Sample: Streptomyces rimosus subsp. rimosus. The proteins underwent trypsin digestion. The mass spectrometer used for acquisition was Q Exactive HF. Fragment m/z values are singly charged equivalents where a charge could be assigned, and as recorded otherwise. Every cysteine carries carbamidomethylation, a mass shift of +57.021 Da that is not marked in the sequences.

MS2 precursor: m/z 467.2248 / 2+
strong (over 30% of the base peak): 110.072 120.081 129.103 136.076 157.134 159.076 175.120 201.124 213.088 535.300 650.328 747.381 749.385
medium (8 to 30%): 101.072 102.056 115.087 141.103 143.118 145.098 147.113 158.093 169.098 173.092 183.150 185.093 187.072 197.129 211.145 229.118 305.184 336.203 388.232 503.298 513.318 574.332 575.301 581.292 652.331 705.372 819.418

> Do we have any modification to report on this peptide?
No modifications to list.

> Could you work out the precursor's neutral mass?
932.435 Da, obtained as 2 × (m/z − 1.00728).

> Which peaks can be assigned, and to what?
y1 +R 175.120; y4 +GVG 388.232; y5 +F 535.300; y6 +D 650.328; y7 +P 747.381; b2 +DA 187.072; y1-17 158.093; a2 159.076; immonium F 120.081

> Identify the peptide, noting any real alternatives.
{"DAPDFGVGR": 0.99}